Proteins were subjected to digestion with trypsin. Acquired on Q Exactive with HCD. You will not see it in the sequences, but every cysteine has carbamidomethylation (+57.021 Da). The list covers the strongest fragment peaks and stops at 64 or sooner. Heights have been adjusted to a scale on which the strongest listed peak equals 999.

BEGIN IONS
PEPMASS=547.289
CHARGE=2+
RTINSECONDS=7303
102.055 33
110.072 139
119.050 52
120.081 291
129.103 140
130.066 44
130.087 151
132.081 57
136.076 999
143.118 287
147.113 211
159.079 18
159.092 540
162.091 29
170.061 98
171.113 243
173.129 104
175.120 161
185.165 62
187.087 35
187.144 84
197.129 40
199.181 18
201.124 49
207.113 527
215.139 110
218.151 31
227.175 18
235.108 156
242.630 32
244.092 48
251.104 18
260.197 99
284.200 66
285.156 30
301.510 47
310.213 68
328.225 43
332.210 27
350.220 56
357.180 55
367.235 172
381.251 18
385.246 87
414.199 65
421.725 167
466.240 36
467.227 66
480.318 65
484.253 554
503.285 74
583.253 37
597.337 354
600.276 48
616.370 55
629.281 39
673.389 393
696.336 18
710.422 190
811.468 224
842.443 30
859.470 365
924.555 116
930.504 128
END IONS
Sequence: YAWGLNELK (0.99)
Modified residues: none | Calculated monoisotopic mass: 1092.5604 Da | Share of listed intensity explained: 56% | Neutral mass: 1092.563 Da | Residues the ladder does not order: N6-E7
Assigned peaks: 136.076: imm. Y, 159.092: imm. W, 207.113: a2, 673.389: y6, 859.470: y7, 143.118: internal GL-CO, 171.113: internal GL, 147.113: y1, 421.725: y7-NH3++, 235.108: b2, 130.087: y1-NH3, 129.103: y1-H2O, 930.504: y8, 260.197: y2, 503.285: y4, 414.199: internal GLNE, 357.180: internal LNE, 616.370: y5, 244.092: internal NE, 102.055: imm. E, 842.443: y7-NH3, 285.156: internal GLN